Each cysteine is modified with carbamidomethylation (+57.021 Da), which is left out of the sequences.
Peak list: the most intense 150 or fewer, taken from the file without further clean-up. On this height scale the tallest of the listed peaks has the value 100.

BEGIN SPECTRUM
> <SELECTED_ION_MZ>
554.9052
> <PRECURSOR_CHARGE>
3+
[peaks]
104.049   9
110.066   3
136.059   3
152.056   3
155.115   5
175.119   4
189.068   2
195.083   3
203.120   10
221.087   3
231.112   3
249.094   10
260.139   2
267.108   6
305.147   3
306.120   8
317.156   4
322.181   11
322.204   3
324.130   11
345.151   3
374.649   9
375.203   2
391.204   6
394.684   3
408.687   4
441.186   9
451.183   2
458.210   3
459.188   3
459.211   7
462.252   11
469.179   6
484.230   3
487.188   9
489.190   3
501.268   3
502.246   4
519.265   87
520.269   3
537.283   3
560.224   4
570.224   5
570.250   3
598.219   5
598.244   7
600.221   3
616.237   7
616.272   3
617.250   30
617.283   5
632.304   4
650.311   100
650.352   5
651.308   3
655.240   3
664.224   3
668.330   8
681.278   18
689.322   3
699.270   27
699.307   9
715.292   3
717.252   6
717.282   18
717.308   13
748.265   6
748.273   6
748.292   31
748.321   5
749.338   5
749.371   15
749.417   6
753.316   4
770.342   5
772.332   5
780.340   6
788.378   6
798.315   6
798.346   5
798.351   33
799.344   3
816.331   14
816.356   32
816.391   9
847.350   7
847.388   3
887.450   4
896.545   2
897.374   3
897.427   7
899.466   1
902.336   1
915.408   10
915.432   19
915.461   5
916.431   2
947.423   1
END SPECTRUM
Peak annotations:
| m/z | ion |
|---|---|
| 650.31 | y6-H3PO4 |
| 519.27 | y5-H3PO4 |
| 816.36 | b7 |
| 748.29 | y6 |
| 617.25 | y5 |
| 699.27 | b6-H2O |
| 915.43 | b8 |
| 717.28 | b6 |
| 749.37 | y7-H3PO4 |
| 322.18 | y2 |
| 462.25 | y4-H3PO4 |
| 324.13 | b3 |
| 249.09 | b2-H2O |
| 487.19 | b4 |
| 374.65 | y6^2+ |
| 306.12 | b3-H2O |
| 847.35 | y7 |
| 897.43 | b8-H2O |
| 616.24 | b5 |
| 391.20 | y3-H3PO4 |
| 267.11 | b2 |
| 469.18 | b4-H2O |
| 798.35 | b7-H2O |
| 598.22 | b5-H2O |
| 560.22 | y4 |
| 408.69 | b7^2+ |
| 175.12 | y1 |
| 489.19 | y3 |
| 520.27 | y5-H3PO4 isotope |
| 799.34 | b7-H2O isotope |
| 600.22 | y5-NH3 |
| 458.21 | b8^2+ |
| 451.18 | int GYET |
| 260.14 | y5-H3PO4^2+ |
| 189.07 | int MG |
| 916.43 | b8 isotope |
Putative peptide: EHGYETVVMGAS[+79.9663]FR
Conf.: very high, 99%
Competing matches: -
Modified residues: phosphorylation on S12
Bonds covered: 12 of 13
Protein: Transaldolase B (talB, P0A871)
Residues: 215-228
Species: Escherichia coli
Neutral mass: 1661.694 Da
Order not fixed by the main ion series: E1-H2

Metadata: Sample source (organism): Escherichia coli. Sample conditions: extract: phosphopeptide enrichment. Proteins were proteolysed with trypsin. Spectrometer: TripleTOF 5600.